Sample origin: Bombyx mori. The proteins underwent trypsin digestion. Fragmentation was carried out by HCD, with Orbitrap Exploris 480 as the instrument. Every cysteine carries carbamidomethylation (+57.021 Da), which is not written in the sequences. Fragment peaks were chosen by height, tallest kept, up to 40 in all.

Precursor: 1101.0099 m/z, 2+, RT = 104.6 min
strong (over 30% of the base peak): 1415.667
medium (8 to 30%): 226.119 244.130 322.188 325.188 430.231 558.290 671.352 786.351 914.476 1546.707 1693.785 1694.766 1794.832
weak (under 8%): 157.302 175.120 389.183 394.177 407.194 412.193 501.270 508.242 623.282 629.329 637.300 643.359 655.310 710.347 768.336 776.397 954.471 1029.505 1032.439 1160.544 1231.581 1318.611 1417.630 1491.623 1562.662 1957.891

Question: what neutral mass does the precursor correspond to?
2200.005 Da [(m/z − 1.00728) × 2].

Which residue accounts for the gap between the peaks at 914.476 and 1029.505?
For a gap of 115.029, the match is aspartate (D), with residue mass 115.027.

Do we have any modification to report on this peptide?
No reportable modification.

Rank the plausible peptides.
DKYTFMPSAMDFYQTSLR
Conf.: very high
Also possible: none in contention

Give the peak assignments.
m/z 1415.667: y12
m/z 1546.707: y13
m/z 430.231: int(QTSL)
m/z 1693.785: y14
m/z 226.119: b2-H2O
m/z 914.476: y7
m/z 1794.832: y15
m/z 786.351: b6
m/z 244.130: b2
m/z 407.194: b3
m/z 175.120: y1
m/z 389.183: b3-H2O
m/z 1318.611: y11
m/z 655.310: b5
m/z 768.336: b6-H2O
m/z 508.242: b4
m/z 637.300: b5-H2O
m/z 1160.544: y9
m/z 1029.505: y8
m/z 1957.891: y16
m/z 1231.581: y10

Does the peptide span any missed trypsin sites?
1: after K2.